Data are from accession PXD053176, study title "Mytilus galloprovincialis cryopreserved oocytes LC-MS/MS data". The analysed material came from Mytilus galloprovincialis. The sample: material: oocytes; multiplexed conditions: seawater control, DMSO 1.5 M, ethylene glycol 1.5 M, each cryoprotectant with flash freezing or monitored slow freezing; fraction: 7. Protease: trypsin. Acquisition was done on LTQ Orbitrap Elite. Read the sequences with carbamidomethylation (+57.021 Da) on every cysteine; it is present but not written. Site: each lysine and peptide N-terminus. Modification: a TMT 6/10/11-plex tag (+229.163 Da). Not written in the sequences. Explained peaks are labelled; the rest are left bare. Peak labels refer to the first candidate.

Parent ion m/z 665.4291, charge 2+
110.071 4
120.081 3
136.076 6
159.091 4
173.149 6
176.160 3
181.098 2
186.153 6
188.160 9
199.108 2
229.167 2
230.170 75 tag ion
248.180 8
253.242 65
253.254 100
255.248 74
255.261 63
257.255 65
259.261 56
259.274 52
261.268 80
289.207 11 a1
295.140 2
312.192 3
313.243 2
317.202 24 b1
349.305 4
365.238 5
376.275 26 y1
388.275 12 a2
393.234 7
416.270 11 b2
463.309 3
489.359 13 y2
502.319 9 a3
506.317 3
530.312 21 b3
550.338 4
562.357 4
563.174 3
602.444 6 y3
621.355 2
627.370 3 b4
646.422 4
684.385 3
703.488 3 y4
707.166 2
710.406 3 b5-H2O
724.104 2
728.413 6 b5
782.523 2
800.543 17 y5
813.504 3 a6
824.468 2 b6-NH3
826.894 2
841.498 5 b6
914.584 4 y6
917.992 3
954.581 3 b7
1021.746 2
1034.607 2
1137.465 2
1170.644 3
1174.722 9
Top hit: SVNPTLLK, probability 0.99
Precursor mass error: +0.2 ppm; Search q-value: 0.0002; Organism: Mytilus galloprovincialis; Residues whose order the peaks leave open: none